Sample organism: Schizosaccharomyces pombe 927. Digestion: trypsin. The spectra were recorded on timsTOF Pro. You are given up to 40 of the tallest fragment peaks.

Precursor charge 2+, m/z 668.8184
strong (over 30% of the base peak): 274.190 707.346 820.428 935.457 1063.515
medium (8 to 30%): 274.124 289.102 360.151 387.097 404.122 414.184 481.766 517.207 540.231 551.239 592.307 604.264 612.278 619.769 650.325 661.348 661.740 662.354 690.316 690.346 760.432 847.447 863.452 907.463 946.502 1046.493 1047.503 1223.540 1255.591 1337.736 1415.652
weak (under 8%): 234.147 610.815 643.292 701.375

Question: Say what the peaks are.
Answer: y2 +VR (274.190), y5 +NFD (650.325), y6 +G (707.346), y7 +I (820.428), y8 +D (935.457), y9 +Q (1063.515), y10 +C(cam) (1223.540), y10++ (612.278), b2 +IC(cam) (274.124), b4 +QD (517.207), y6-NH3 (690.316), y9-NH3 (1046.493), C(cam)QD internal (404.122)

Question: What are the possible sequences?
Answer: IC(cam)QDIGNFDVR
Match confidence: 99%
Competing matches: -

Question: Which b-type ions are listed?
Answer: b2 and b4.

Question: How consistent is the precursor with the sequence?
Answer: The calculated m/z is 668.8193, so the error is -1.4 ppm.